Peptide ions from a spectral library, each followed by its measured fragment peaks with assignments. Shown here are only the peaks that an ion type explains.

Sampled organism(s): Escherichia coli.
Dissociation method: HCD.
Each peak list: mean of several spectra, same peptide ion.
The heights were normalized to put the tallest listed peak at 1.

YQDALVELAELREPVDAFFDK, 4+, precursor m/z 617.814
244.130 <0.394> = y2-H2O
245.111 <0.201> = y2-NH3
262.141 <0.544> = y2
292.130 <0.277> = b2
300.156 <0.398> = DAL internal
315.130 <0.151> = QDA internal
407.157 <0.296> = b3
409.208 <0.451> = y3
428.216 <0.143> = QDAL internal
478.194 <0.274> = b4
556.277 <0.203> = y4
563.285 <0.185> = a5
591.277 <0.387> = b5
627.316 <0.408> = y5
668.850 <0.513> = y11^2
690.346 <0.210> = b6
733.371 <0.587> = y12^2
742.341 <0.352> = y6
768.890 <1.000> = y13^2
819.391 <0.311> = b7
825.432 <0.526> = y14^2
880.949 <0.196> = y15-H2O^2
889.952 <0.319> = y15^2
890.456 <0.400> = y15^2 13C
Probability: 99%

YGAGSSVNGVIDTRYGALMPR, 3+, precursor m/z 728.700
136.076 <1.000> = imm. Y
175.119 <0.066> = y1
185.165 <0.129> = VI-CO internal
186.087 <0.039> = GAG internal
193.097 <0.144> = a2
213.160 <0.193> = VI internal
216.098 <0.032> = AGS internal
221.092 <0.848> = b2
255.145 <0.072> = y2-NH3
272.172 <0.049> = y2
273.120 <0.046> = GAGS internal
292.129 <0.198> = b3
321.156 <0.055> = a4
349.151 <0.081> = b4
408.186 <0.042> = a5
418.172 <0.066> = b5-H2O
436.183 <0.042> = b5
532.787 <0.968> = y9^2
590.300 <0.105> = y10^2
646.842 <0.193> = y11^2
696.376 <0.077> = y12^2
722.699 <0.088> = precursor-H2O^3
723.028 <0.136> = precursor-NH3^3
724.887 <0.504> = y13^2
773.400 <0.111> = y14-NH3^2
781.908 <0.845> = y14^2
807.417 <0.047> = y7
822.933 <0.030> = y15-NH3^2
831.443 <0.406> = y15^2
866.448 <0.052> = y16-NH3^2
874.958 <0.634> = y16^2
909.467 <0.041> = y17-H2O^2
918.476 <0.406> = y17^2
937.979 <0.057> = y18-H2O^2
938.477 <0.089> = y18-NH3^2
946.987 <0.781> = y18^2
973.994 <0.040> = y19-NH3^2
982.505 <0.315> = y19^2
1002.509 <0.074> = y20-NH3^2
1011.015 <0.470> = y20^2
1064.563 <0.077> = y9
Probability: 99%

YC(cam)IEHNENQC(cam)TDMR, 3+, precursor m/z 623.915
133.043 <0.059> = imm. C(cam)
136.076 <1.000> = imm. Y
175.119 <0.209> = y1
252.109 <0.044> = HN internal
267.109 <0.045> = EH internal
296.107 <0.066> = a2
306.160 <0.650> = y2
324.101 <0.218> = b2
380.195 <0.058> = IEH internal
421.187 <0.079> = y3
522.234 <0.174> = y4
644.246 <0.059> = y10-NH3^2
652.760 <0.116> = y10^2
682.265 <0.330> = y5
708.769 <0.049> = y11-NH3^2
765.311 <0.105> = y12-NH3^2
773.820 <0.173> = y12^2
793.303 <0.058> = y6-NH3
810.317 <0.106> = y6
845.323 <0.138> = y13-NH3^2
853.842 <0.145> = y13^2
924.363 <0.094> = y7
946.372 <0.056> = b7
1053.410 <0.069> = y8
1060.421 <0.081> = b8
1167.450 <0.120> = y9
Probability: 99%